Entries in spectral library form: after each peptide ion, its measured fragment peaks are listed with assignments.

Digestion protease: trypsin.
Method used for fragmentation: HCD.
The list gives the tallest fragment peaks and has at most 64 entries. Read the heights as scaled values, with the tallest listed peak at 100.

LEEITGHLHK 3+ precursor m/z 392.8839
805.472 16 y7
692.384 62 y6
674.373 16 y6-H2O
614.362 9
591.337 28 y5
586.366 22
573.328 11
563.333 12
560.268 17
546.279 17
534.316 11 y4
523.273 9 y9-H2O++
520.251 11
518.286 15
501.278 27
492.293 15
473.284 14
450.248 8
409.220 21 ITGH internal
397.257 16 y3
381.225 9
379.209 17
367.197 8
346.696 12 y6++
326.172 11
322.188 12
296.136 20 TGH internal
284.172 31 y2
273.668 9
266.161 32 y2-H2O
266.125 15
259.093 24
251.151 44
243.135 22 b2
241.082 16
235.108 13
234.124 9
231.098 22
223.156 12
215.621 42
215.139 100 a2
213.087 13
200.103 16
197.129 27
195.088 8
195.077 10
187.144 9
183.077 12
177.103 45
175.119 37
171.113 14
171.077 12
166.061 10
149.024 46
147.113 34 y1
143.118 18
136.076 17
130.087 30 y1-NH3
130.050 8
129.103 53 y1-H2O
129.066 17
120.081 98
110.072 77 H immonium
102.055 25 E immonium
Assignment confidence: 0.99

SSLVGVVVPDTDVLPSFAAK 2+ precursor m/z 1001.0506
1576.842 15
1458.782 25 y14
1448.782 5
1359.714 25 y13
1347.729 5
1260.649 74 y12
1048.564 13 y10
1033.573 5
832.492 6 y8
758.115 6
745.356 4
740.381 5
733.427 20 y7
642.383 20 b7
641.313 13 PDTDVL internal
624.370 20 b7-H2O
620.339 100 y6
597.362 5
543.315 34 b6
528.229 14 PDTDV internal
525.304 29 b6-H2O
515.318 12 a6
507.295 5
498.293 10
474.233 5 PSFAA internal
468.318 5
444.245 18 b5
441.270 13
438.270 15
429.161 6 PDTD internal
426.235 22 b5-H2O
416.250 5 a5
408.224 6
403.198 5 PSFA internal
398.240 5
387.224 11 b4
369.213 13 b4-H2O
355.234 16 VGVV internal
345.178 5
343.197 5
342.202 11
339.203 12
327.166 18
288.155 15 b3
283.141 5
270.145 40 b3-H2O
256.165 16 VGV internal
256.129 11
251.151 10
238.119 6
229.118 6
228.134 7
215.139 11
213.160 5 LV internal
201.124 7 y2-NH3
175.119 21
173.129 4
169.133 4
159.092 5
138.055 5
136.076 19
129.102 19 y1-H2O
120.081 16 F immonium
110.072 11
Assignment confidence: 0.99

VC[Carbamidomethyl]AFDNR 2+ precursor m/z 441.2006
782.326 50 y6
769.337 67
767.369 2
765.300 7 y6-NH3
751.331 6
682.304 16
639.312 6
622.296 99 y5
605.269 5 y5-NH3
567.279 19
551.258 39 y4
549.268 2
534.233 7 y4-NH3
503.182 2
480.247 2
476.164 2
458.153 2
437.251 3
404.189 11 y3
401.132 2
391.667 4 y6++
387.163 4 y3-NH3
382.662 2 y6-H2O++
379.143 2 C[Carbamidomethyl]AF internal
370.136 5
351.203 20
294.182 8
289.163 100 y2
274.104 4
272.136 16 y2-NH3
260.107 14 b2
255.109 4
243.080 15
242.150 1
240.135 8
232.112 12 a2
232.075 9 C[Carbamidomethyl]A internal
230.078 2 DN internal
226.054 2
215.050 1
213.534 25
213.521 9
212.104 2
204.081 21 C[Carbamidomethyl]A-CO internal
203.067 3
201.124 4
189.087 1
187.091 2
187.054 2
175.120 21 y1
173.129 12
169.098 9
158.093 6 y1-NH3
147.113 10
143.118 11
141.066 3
136.076 2
133.043 9 C(cam) immonium
130.087 2
129.103 11
120.081 10 F immonium
117.103 33
113.072 2
110.072 6
Assignment confidence: 0.99

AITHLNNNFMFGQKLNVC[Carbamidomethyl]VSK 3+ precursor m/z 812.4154
1410.721 8 y12
1279.681 14 y11
1156.563 11 b10
1132.618 19 y10
1115.591 7 y10-NH3
1058.570 11 y9-NH3
1025.515 16 b9
1008.497 6 b9-NH3
1007.503 6 b9-H2O
950.465 8 y16++
947.542 11 y8
878.450 19 b8
862.453 14
819.439 19 y7
795.368 10
794.380 6
764.404 7 b7
739.398 8
733.410 11
706.355 17 y6
650.361 6 b6
646.378 6
536.319 14 b5
531.351 10
529.790 6 y9-NH3++
508.326 8 a5
493.243 18 y4
437.215 23
423.236 15 b4
411.225 7
405.225 6 b4-H2O
361.246 11
352.199 8 ITH internal
340.187 6
333.214 9 y3
322.188 100
305.161 6
297.156 6
278.114 12
251.151 7 HL internal
248.161 10
240.135 9
239.114 14 TH internal
234.145 33 y2
228.134 9 LN internal
227.176 6
227.103 8
216.135 6 y2-H2O
215.139 6 IT internal
211.119 6 TH-CO internal
200.140 8 LN-CO internal
199.180 19
185.129 11 b2
175.119 16
169.134 9
157.134 26 a2
147.113 23 y1
136.076 13
133.043 7 C(cam) immonium
130.087 11 y1-NH3
129.102 43 y1-H2O
120.081 48 F immonium
110.072 20 H immonium
104.053 7 M immonium
Assignment confidence: 0.99

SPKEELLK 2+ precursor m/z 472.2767
871.429 12
843.440 10
816.458 9
797.442 13 b7
771.437 57
759.462 44 y6
730.409 7
716.407 8
696.358 14
695.356 10
687.414 7
684.358 42 b6
674.385 43
666.347 9 b6-H2O
656.367 11 a6
645.369 8
631.366 29 y5
628.343 7
613.357 15 y5-H2O
602.316 23
597.327 8 PKEEL internal
588.312 13
571.273 17 b5
561.300 100
517.272 15
502.325 10 y4
500.272 8 KEEL internal
460.252 66
454.221 78
428.761 56 y7++
386.222 22
380.234 11 y6++
377.217 19
373.281 9 y3
372.176 12 EEL internal
371.721 14 y6-NH3++
328.687 7
312.192 18
295.177 8 b3-H2O
286.152 35
272.149 13
260.197 18 y2
242.187 10 y2-H2O
226.155 19
216.799 19
216.786 9
215.140 7
211.145 42
199.181 8
185.165 9
185.092 19 b2
183.150 69
183.113 11
175.119 58
173.092 13
166.086 14
158.093 7
157.098 33 a2
147.113 60 y1
145.098 33
136.076 9
130.087 45 y1-NH3
129.103 98 y1-H2O
110.072 11
Assignment confidence: 0.99